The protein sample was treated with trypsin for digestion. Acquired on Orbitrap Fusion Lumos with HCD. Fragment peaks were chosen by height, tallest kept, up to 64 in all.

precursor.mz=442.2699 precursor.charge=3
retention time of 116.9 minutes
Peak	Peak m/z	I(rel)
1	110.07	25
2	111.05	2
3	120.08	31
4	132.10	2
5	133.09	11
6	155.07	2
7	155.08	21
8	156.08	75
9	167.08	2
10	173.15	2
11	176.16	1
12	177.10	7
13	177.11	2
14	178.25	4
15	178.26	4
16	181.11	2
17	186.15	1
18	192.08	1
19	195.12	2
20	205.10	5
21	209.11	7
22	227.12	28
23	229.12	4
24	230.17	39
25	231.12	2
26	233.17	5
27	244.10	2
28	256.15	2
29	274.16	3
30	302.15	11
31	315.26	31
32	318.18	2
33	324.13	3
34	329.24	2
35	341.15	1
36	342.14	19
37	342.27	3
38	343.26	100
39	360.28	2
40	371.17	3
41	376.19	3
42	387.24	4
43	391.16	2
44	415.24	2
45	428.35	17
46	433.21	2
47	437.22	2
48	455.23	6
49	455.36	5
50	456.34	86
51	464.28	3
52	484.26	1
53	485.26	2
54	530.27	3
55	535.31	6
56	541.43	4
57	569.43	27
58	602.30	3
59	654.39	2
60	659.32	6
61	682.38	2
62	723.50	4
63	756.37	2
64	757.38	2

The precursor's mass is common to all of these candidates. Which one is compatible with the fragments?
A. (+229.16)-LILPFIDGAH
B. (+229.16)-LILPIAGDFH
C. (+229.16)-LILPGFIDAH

Answer: C
Match counts for b and y ions: 7 for A, 6 for B and 11 for C.

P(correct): 0.99
Peak labels: 110.07 H immonium | 120.08 F immonium | 155.08 internal PG | 156.08 y1+ | 177.10 internal GF-CO | 205.10 internal GF | 209.11 y2-H2O+ | 227.12 y2+ | 229.12 internal ID | 230.17 tag ion | 302.15 internal PGF | 315.26 a1+ | 318.18 internal GFI | 324.13 y3-H2O+ | 342.14 y3+ | 343.26 b1+ | 376.19 internal FID | 415.24 internal LPGF | 428.35 a2+ | 433.21 internal GFID | 437.22 y4-H2O+ | 455.23 y4+ | 456.34 b2+ | 530.27 internal PGFID | 541.43 a3+ | 569.43 b3+ | 602.30 y5+ | 659.32 y6+ | 723.50 b5+ | 756.37 y7+